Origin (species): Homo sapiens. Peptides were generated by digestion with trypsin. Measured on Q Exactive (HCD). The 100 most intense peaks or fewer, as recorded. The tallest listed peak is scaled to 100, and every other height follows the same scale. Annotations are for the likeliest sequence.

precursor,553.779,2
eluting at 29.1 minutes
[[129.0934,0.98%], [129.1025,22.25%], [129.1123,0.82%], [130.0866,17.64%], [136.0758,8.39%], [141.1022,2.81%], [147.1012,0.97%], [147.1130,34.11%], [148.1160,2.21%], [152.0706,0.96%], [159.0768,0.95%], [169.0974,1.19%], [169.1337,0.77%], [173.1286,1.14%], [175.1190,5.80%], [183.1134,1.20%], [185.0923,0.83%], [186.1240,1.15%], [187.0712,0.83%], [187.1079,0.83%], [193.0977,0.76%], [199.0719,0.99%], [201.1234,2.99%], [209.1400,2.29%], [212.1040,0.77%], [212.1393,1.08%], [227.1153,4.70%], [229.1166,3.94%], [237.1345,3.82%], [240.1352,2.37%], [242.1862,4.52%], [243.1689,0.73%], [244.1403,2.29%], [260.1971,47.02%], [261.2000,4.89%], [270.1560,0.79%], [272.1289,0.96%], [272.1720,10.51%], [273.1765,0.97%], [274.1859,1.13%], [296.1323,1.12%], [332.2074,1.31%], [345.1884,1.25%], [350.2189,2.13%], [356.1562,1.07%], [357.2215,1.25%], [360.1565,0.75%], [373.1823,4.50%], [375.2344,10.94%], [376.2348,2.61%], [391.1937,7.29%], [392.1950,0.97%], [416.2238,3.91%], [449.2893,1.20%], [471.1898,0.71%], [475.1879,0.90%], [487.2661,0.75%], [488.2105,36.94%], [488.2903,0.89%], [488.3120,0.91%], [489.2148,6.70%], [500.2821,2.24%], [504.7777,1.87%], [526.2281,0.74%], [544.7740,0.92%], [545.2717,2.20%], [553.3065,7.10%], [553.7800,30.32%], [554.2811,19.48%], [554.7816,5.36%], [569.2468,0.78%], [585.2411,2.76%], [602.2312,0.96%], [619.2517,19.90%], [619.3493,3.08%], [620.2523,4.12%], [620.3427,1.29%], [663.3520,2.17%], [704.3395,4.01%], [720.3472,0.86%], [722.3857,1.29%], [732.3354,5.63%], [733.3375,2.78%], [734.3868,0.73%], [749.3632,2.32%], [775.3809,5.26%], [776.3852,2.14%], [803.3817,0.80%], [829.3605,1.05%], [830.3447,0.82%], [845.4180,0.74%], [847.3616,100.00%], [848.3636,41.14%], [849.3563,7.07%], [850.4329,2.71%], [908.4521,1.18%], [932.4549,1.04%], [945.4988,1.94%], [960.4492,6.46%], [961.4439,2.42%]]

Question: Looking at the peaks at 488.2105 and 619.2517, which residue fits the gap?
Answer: The interval measures 131.0412 and matches methionine (M), residue mass 131.0405.

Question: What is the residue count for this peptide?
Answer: The peptide has 9 residues.

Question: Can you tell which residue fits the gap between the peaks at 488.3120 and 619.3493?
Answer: The difference is 131.0373, which corresponds to methionine (M), residue mass 131.0405.

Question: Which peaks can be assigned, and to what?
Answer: 147.11 (y1 +K) | 260.20 (y2 +I) | 488.31 (y4 +ID) | 619.35 (y5 +M) | 244.14 (b2 +SR) | 373.18 (b3 +E) | 488.21 (b4 +D) | 619.25 (b5 +M) | 732.34 (b6 +I) | 847.36 (b7 +D) | 960.45 (b8 +I) | 129.10 (y1-H2O) | 130.09 (y1-NH3) | 242.19 (y2-H2O) | 243.17 (y2-NH3) | 227.12 (b2-NH3) | 356.16 (b3-NH3) | 345.19 (a3) | 704.34 (a6) | 932.45 (a8) | 544.77 (parent-H2O²⁺) | 545.27 (parent-NH3²⁺) | 553.78 (parent²⁺) | 201.12 (int(ID-CO)) | 229.12 (int(ID)) | 360.16 (int(DMI)) | 475.19 (int(DMID)) | 129.11 (R immonium) | 148.12 (y1 13C) | 261.20 (y2 13C) | 489.21 (b4 13C) | 554.28 (parent²⁺ 13C) | 554.78 (parent²⁺ 13C2) | 620.25 (b5 13C) | 733.34 (b6 13C) | 848.36 (b7 13C) | 961.44 (b8 13C)

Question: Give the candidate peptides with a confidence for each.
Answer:
#1 SREDMIDIK, 99%

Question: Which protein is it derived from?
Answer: Ras-related protein Rab-6A (RAB6A, P20340), residues 184 to 192.

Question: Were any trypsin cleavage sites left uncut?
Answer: No cut occurred after R2, so the count is 1.

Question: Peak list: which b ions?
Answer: b2, b3, b4, b5, b6, b7 and b8.